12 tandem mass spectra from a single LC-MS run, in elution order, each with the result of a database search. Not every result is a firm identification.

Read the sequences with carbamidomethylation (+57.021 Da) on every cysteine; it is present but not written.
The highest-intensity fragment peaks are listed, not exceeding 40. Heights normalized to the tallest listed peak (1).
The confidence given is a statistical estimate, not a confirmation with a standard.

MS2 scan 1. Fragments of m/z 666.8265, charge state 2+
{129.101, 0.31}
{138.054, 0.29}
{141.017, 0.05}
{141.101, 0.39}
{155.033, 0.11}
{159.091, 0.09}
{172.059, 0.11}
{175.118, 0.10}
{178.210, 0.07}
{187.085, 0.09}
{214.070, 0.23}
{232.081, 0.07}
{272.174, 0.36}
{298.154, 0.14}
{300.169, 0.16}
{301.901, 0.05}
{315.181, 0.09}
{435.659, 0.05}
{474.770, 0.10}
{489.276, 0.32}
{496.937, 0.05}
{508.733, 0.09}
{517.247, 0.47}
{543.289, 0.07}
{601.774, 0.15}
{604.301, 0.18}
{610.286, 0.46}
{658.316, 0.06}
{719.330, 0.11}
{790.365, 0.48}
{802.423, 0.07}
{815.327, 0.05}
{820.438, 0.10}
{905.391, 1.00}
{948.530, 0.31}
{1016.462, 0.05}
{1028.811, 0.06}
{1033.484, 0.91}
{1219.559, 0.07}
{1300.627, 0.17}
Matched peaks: Imm-W (159.091) | y1 (175.118) | a2 (272.174) | b2 (300.169) | int WK (315.181) | y4 (489.276) | y9-NH3++ (508.733) | y9++ (517.247) | b4 (543.289) | y10-NH3++ (601.774) | y5 (604.301) | y10++ (610.286) | precursor-NH3++ (658.316) | y6 (719.330) | y7 (790.365) | y8 (905.391) | y9-NH3 (1016.462) | y9 (1033.484) | y10 (1219.559)
Likeliest peptide: IWKDADDKGER (confidence 0.99)
Formula: C57H89N17O20 | Taxon: Flavobacterium johnsoniae

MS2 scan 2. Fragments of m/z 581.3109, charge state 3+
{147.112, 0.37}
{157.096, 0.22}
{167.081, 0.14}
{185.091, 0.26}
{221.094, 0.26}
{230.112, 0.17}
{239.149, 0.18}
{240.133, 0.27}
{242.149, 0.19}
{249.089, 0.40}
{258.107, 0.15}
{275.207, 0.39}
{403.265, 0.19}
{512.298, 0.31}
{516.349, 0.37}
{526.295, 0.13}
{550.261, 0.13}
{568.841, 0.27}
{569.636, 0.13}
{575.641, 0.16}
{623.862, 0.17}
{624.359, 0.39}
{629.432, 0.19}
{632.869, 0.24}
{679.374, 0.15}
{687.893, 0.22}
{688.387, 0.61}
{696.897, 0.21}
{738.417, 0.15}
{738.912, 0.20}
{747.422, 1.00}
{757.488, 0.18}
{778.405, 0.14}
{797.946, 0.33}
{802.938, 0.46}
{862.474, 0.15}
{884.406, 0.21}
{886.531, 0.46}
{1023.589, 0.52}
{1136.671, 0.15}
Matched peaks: y1 (147.112) | b2-CH4SO (185.091) | a2 (221.094) | int TQ (230.112) | int QL (242.149) | b2 (249.089) | int EQ (258.107) | y2 (275.207) | y3 (403.265) | y8++ (512.298) | y4 (516.349) | y9++ (568.841) | precursor-NH3+++ (575.641) | y10-H2O++ (623.862) | y10-NH3++ (624.359) | y5 (629.432) | y10++ (632.869) | y11-H2O++ (687.893) | y11-NH3++ (688.387) | y11++ (696.897) | y12-H2O++ (738.417) | y12-NH3++ (738.912) | y12++ (747.422) | y6 (757.488) | y13++ (797.946) | y7 (886.531) | y8 (1023.589) | y9 (1136.671)
Likeliest peptide: M[+15.9949]TTQQLHEQILQKK (confidence 0.99)
Formula: C74H128N22O24S | Taxon: Flavobacterium johnsoniae

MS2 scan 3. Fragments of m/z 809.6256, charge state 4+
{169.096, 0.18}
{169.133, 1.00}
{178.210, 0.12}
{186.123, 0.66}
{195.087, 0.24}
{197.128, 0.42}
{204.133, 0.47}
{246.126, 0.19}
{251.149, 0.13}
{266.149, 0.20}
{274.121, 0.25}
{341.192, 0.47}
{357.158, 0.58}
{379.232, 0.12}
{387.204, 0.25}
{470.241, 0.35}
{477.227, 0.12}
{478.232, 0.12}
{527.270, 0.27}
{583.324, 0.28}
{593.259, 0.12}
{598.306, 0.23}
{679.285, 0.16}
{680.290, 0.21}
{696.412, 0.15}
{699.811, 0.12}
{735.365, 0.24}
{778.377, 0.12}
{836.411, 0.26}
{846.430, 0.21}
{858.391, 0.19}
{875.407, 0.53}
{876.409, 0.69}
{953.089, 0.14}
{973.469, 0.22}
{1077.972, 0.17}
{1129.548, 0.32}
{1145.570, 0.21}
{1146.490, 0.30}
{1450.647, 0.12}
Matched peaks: b2-NH3 (169.096) | b2 (186.123) | y2 (204.133) | b3-NH3 (266.149) | y3 (341.192) | int PVC (357.158) | int CIL (387.204) | int PVCI (470.241) | y8-H2O++ (478.232) | y4 (527.270) | int PVCIL (583.324) | y5 (598.306) | int PVCILL (696.412) | y11++ (699.811) | y6 (735.365) | y7 (836.411) | y8 (973.469)
Likeliest peptide: GKPVCILLHTEM[+15.9949]GNGVDFM[+15.9949]MHTHAWHGK (confidence 0.55) or GKPVCILLHTEM[+15.9949]GNGVDFMM[+15.9949]HTHAWHGK (confidence 0.35) or something unlisted (confidence 0.10)
The site of the modification is ambiguous.
Taxon: Flavobacterium johnsoniae

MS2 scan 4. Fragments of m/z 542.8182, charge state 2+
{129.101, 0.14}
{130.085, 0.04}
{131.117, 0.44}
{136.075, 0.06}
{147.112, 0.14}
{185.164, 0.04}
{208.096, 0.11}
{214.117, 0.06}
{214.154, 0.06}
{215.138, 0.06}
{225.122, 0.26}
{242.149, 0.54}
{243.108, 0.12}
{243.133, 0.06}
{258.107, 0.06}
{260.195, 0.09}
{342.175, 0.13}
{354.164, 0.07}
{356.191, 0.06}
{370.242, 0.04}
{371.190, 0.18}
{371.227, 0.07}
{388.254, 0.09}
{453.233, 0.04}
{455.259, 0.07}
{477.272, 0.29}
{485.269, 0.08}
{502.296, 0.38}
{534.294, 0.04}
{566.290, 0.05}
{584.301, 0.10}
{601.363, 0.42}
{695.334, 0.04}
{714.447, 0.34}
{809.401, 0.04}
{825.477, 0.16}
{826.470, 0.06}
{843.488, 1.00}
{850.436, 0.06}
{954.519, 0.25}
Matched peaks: y1-H2O (129.101) | y1-NH3 (130.085) | y1 (147.112) | int VN (214.117) | a2 (214.154) | int EI-CO (215.138) | b2-NH3 (225.122) | b2 (242.149) | int NQ (243.108) | int EI (243.133) | int QE (258.107) | y2 (260.195) | int VNQ (342.175) | b3-NH3 (354.164) | int NQL (356.191) | y3-H2O (370.242) | b3 (371.190) | y3-NH3 (371.227) | y3 (388.254) | int IVNQ (455.259) | y8-H2O++ (477.272) | y4-NH3 (485.269) | y4 (502.296) | y5 (601.363) | y6 (714.447) | y7-H2O (825.477) | y7-NH3 (826.470) | y7 (843.488) | y8-NH3 (954.519)
Likeliest peptide: LQEIVNQLK (confidence 0.99)
Formula: C48H85N13O15 | Taxon: Flavobacterium johnsoniae

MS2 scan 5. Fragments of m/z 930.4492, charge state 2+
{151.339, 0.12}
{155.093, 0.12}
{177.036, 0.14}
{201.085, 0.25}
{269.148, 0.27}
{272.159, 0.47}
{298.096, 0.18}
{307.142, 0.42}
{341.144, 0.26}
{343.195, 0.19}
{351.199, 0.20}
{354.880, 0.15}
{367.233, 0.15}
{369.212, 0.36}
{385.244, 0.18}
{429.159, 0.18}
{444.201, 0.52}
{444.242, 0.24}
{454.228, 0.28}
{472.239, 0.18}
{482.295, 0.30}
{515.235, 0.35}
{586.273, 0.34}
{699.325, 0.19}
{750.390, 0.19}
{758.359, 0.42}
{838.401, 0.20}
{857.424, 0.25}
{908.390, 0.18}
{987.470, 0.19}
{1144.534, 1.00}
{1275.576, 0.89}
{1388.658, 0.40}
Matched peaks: b2 (201.085) | int TGL (272.159) | int HC (298.096) | y2 (307.142) | b4-H2O (341.144) | int VATA (343.195) | int TGLL (385.244) | y3 (444.201) | a5 (444.242) | b5-H2O (454.228) | b5 (472.239) | y4 (515.235) | y5 (586.273) | y7 (758.359) | y8 (857.424) | y11 (1144.534) | y12 (1275.576) | y13 (1388.658)
Likeliest peptide: AETGLLMGTEVATAAHCK (confidence 0.99)
Formula: C77H130N22O27S2 | Taxon: Flavobacterium johnsoniae

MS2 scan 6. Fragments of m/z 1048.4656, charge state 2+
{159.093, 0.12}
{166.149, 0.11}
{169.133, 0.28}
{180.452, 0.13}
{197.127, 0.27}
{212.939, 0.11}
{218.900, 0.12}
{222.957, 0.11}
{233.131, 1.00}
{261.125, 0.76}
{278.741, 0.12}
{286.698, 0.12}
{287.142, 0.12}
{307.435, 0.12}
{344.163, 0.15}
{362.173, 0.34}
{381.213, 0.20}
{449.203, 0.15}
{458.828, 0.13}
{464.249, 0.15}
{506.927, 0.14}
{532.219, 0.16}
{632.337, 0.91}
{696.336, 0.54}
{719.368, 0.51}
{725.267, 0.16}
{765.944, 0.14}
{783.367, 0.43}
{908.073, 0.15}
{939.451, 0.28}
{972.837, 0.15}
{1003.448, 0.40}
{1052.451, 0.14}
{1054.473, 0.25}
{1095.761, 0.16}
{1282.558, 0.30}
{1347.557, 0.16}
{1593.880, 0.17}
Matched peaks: b2-CH4SO (197.127) | a2 (233.131) | b2 (261.125) | b3-H2O (344.163) | b3 (362.173) | y3 (381.213) | b4 (449.203) | y4-CH4SO (464.249) | y6-CH4SO (632.337) | y6 (696.336) | y7-CH4SO (719.368) | y7 (783.367) | y9-CH4SO (939.451) | y9 (1003.448) | y10-CH4SO (1054.473) | y12-CH4SO (1282.558)
Likeliest peptide: M[+15.9949]ITSSTLNNDGYSPAM[+15.9949]SFK (confidence 0.90)
Formula: C88H138N22O33S2 | Taxon: Flavobacterium johnsoniae

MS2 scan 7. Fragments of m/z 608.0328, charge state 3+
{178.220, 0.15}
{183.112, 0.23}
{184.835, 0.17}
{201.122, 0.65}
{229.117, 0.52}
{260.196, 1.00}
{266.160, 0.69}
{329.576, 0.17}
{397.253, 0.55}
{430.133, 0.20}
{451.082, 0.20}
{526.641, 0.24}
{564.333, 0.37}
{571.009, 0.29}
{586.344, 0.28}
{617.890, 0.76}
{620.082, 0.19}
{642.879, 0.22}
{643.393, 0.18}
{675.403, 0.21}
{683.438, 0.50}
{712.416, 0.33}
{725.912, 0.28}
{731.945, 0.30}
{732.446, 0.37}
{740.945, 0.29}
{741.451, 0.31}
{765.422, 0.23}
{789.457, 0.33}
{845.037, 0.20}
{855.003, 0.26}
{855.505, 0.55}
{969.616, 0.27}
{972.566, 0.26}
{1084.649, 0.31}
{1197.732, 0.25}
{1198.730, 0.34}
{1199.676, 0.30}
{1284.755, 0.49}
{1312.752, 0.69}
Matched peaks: a2 (201.122) | b2 (229.117) | y2 (260.196) | y3 (397.253) | y11++ (683.438) | y12-H2O++ (731.945) | y12-H2O++ M+1 (732.446) | y12++ (740.945) | y12++ M+1 (741.451) | y14++ (855.003) | b10 (1199.676) | a11 (1284.755) | b11 (1312.752)
Likeliest peptide: IDIDKRPTIFIIHKI (confidence 0.99)
Formula: C86H144N22O21 | Taxon: Flavobacterium johnsoniae

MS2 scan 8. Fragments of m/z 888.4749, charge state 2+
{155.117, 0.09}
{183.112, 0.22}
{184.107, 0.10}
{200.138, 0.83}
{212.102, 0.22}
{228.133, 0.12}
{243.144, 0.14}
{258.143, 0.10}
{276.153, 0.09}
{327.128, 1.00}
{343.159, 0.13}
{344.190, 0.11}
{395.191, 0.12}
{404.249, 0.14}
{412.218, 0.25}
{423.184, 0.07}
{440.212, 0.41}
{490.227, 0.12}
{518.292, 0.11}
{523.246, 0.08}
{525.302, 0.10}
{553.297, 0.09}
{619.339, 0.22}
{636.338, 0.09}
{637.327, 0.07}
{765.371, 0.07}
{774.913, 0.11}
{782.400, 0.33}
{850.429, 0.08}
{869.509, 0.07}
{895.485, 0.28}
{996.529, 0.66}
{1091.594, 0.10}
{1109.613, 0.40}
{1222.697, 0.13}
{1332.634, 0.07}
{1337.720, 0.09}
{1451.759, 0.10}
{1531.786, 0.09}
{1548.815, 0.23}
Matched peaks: int PN-CO (184.107) | a2 (200.138) | int PN (212.102) | b2 (228.133) | int NK (243.144) | y2-H2O (258.143) | y2 (276.153) | int PND (327.128) | int NDL (343.159) | int TNK (344.190) | y3 (404.249) | int LPND (440.212) | y4 (518.292) | int PNDLL (553.297) | y5 (619.339) | y6-NH3 (765.371) | y13++ (774.913) | y6 (782.400) | y7 (895.485) | y8 (996.529) | y9-H2O (1091.594) | y9 (1109.613) | y10 (1222.697) | y11 (1337.720) | y12 (1451.759) | y13-NH3 (1531.786) | y13 (1548.815)
Likeliest peptide: NLPNDLLTLYTNKEK (confidence 0.99)
Formula: C79H130N20O26 | Taxon: Flavobacterium johnsoniae

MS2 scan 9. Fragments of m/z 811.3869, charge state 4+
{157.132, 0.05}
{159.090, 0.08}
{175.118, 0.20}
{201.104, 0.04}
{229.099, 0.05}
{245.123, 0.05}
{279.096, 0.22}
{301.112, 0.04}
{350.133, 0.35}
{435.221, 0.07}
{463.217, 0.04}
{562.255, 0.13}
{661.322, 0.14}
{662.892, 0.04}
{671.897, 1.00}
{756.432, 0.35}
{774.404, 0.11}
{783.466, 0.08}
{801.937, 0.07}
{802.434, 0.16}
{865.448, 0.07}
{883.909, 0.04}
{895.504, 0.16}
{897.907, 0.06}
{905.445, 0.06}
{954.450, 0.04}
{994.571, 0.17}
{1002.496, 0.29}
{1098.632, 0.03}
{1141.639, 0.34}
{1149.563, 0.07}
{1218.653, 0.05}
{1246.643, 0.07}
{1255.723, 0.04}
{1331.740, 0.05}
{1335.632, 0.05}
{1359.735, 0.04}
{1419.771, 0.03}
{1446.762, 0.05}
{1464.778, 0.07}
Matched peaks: Imm-W (159.090) | y1 (175.118) | int GQD (301.112) | y5 (562.255) | y6 (661.322) | y7 (774.404) | b16++ (897.907) | y8 (905.445) | b17++ (954.450) | y9 (1002.496) | y10 (1149.563) | y11 (1335.632)
Likeliest peptide: SKGQDLWGVTDHEFGHIWFPMIVGSNER (confidence 0.90)
Formula: C147H212N40O42S | Taxon: Flavobacterium johnsoniae

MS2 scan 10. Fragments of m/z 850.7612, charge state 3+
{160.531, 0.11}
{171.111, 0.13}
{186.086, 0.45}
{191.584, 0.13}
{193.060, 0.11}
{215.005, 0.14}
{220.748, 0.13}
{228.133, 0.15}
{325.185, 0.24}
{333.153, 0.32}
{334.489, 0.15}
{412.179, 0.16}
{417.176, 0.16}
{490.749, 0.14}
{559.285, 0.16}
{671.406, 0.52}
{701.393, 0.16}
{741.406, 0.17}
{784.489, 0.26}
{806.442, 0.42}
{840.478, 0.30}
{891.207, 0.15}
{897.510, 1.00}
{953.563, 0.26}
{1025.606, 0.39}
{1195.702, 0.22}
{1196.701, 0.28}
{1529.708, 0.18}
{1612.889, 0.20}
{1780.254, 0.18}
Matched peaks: b2 (186.086) | int VGA (228.133) | b3 (333.153) | int PGFD (417.176) | y7 (701.393) | y16++ (806.442) | y9 (897.510) | y10 (1025.606) | y12 (1195.702) | y12 M+1 (1196.701)
Likeliest peptide: ANFLM[+15.9949]GTGMPGFDGIKPVVGAIEGR (confidence 0.55) or ANFLMGTGM[+15.9949]PGFDGIKPVVGAIEGR (confidence 0.30)
The site of the modification is ambiguous.
Taxon: Flavobacterium johnsoniae

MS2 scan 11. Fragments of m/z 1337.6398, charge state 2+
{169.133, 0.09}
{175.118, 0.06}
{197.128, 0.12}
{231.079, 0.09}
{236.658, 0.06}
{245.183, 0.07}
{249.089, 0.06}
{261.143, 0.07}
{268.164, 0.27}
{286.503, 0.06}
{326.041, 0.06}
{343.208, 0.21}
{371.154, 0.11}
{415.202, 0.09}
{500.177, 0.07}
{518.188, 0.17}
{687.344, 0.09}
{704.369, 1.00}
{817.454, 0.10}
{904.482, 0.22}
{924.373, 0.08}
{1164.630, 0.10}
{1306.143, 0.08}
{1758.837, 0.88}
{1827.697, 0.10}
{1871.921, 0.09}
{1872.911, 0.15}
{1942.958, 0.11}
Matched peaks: int PV-CO (169.133) | y1 (175.118) | int PV (197.128) | int TM[+15.9949]-H2O (231.079) | int TM[+15.9949] (249.089) | int PVA (268.164) | y3 (343.208) | b4-H2O (371.154) | b5-H2O (518.188) | y6-NH3 (687.344) | y6 (704.369) | y7 (817.454) | y8 (904.482) | y10 (1164.630) | y15 (1758.837) | y16 (1871.921) | y16 M+1 (1872.911) | y17 (1942.958)
Likeliest peptide: GTETM[+15.9949]PVALPSCSYFLSIPYTPAR (confidence 0.90)
Formula: C120H184N28O37S2 | Taxon: Flavobacterium johnsoniae

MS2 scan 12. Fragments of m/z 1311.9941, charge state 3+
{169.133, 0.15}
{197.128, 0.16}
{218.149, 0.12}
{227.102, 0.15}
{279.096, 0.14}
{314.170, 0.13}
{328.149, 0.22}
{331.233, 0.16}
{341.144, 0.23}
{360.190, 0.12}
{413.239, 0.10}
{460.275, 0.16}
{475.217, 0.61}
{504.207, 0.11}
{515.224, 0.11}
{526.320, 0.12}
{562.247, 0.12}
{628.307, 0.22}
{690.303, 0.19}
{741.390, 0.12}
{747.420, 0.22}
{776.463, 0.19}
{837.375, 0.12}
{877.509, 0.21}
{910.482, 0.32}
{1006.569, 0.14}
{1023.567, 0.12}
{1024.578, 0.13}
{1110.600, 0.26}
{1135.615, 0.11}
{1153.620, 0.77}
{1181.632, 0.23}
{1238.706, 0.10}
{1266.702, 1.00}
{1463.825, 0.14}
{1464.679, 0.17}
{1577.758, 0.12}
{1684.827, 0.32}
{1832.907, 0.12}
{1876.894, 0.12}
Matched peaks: int PV-CO (169.133) | int PV (197.128) | y2 (218.149) | int PE (227.102) | int YD (279.096) | b3 (314.170) | y3 (331.233) | int PEN (341.144) | int PVY (360.190) | b4 (413.239) | y4 (460.275) | int PVYD (475.217) | int PENY (504.207) | int HTFE (515.224) | b5 (526.320) | int PVYDS (562.247) | int PVYDSQ (690.303) | y7 (747.420) | b7 (776.463) | b8 (877.509) | y8 (910.482) | b9-H2O (1006.569) | y9 (1023.567) | b9 (1024.578) | y10 (1110.600) | b10-H2O (1135.615) | b10 (1153.620) | y11 (1181.632) | a11 (1238.706) | b11 (1266.702) | y15 (1684.827)
Likeliest peptide: AELVLLHTFEIPVYDSQFFPENYASIYSSIELAK (confidence 0.99)
Formula: C186H273N39O55 | Taxon: Flavobacterium johnsoniae

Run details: Sample: Flavobacterium johnsoniae UW101. Cells fractionated into membrane, soluble and culture fluid; SDS-PAGE, 12 gel bands excised, in-gel trypsin digestion; label-free LC-MS/MS on Orbitrap Fusion Lumos. Recorded for this sample: strain: UW101; material: soluble fraction; extract: SDS-PAGE gel bands, trypsin digest. The protein sample was treated with trypsin for digestion. These spectra were measured on Orbitrap Fusion Lumos.